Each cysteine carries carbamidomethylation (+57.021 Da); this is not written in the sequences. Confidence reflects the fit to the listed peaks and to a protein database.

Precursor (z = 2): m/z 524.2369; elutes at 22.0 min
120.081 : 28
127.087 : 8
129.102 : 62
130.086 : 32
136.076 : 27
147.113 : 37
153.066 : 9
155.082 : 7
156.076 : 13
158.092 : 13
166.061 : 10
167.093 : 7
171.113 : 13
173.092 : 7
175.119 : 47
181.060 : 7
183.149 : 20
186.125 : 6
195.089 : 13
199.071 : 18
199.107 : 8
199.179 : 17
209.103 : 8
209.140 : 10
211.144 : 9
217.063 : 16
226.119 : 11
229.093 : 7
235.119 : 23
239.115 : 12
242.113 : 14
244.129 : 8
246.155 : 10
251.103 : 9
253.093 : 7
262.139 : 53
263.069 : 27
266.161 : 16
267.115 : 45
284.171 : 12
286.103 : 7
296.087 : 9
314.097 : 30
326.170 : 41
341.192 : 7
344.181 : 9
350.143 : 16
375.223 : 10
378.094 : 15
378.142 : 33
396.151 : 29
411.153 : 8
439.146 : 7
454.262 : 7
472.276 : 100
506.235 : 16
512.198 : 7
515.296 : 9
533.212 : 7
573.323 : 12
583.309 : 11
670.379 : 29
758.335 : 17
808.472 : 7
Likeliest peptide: M[+15.9949]DDPTPLDK
ID confidence: 99%
Chemical formula: C43H70N10O18S
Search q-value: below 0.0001
Taxon: Proteus mirabilis
Observed mass: 1046.459 Da
Order not fixed by the main ion series: M1-D2
Assignments:
120.081 : 28 "n/a"
127.087 : 8 "n/a"
129.102 : 62 "y1-H2O"
130.086 : 32 "y1-NH3"
136.076 : 27 "n/a"
147.113 : 37 "y1"
153.066 : 9 "n/a"
155.082 : 7 "n/a"
156.076 : 13 "n/a"
158.092 : 13 "n/a"
166.061 : 10 "n/a"
167.093 : 7 "n/a"
171.113 : 13 "n/a"
173.092 : 7 "n/a"
175.119 : 47 "n/a"
181.060 : 7 "n/a"
183.149 : 20 "n/a"
186.125 : 6 "n/a"
195.089 : 13 "n/a"
199.071 : 18 "b2-CH4SO"
199.107 : 8 "n/a"
199.179 : 17 "n/a"
209.103 : 8 "n/a"
209.140 : 10 "n/a"
211.144 : 9 "n/a"
217.063 : 16 "n/a"
226.119 : 11 "n/a"
229.093 : 7 "n/a"
235.119 : 23 "n/a"
239.115 : 12 "n/a"
242.113 : 14 "n/a"
244.129 : 8 "y2-H2O"
246.155 : 10 "n/a"
251.103 : 9 "n/a"
253.093 : 7 "n/a"
262.139 : 53 "y2"
263.069 : 27 "b2"
266.161 : 16 "n/a"
267.115 : 45 "n/a"
284.171 : 12 "n/a"
286.103 : 7 "n/a"
296.087 : 9 "n/a"
314.097 : 30 "b3-CH4SO"
326.170 : 41 "internal PLD"
341.192 : 7 "n/a"
344.181 : 9 "n/a"
350.143 : 16 "n/a"
375.223 : 10 "y3"
378.094 : 15 "b3"
378.142 : 33 "n/a"
396.151 : 29 "n/a"
411.153 : 8 "b4-CH4SO"
439.146 : 7 "n/a"
454.262 : 7 "y4-H2O"
472.276 : 100 "y4"
506.235 : 16 "n/a"
512.198 : 7 "b5-CH4SO"
515.296 : 9 "n/a"
533.212 : 7 "n/a"
573.323 : 12 "y5"
583.309 : 11 "n/a"
670.379 : 29 "y6"
758.335 : 17 "n/a"
808.472 : 7 "n/a"

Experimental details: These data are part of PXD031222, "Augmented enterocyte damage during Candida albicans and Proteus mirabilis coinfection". Species listed for the study: Candida albicans and Proteus mirabilis HI4320. Recorded for this sample: strain: HI4320; medium: KBM cell culture medium; treatment: none (unconditioned medium); time: 5 h. The digestion used trypsin. Instrument for these spectra: Q Exactive HF.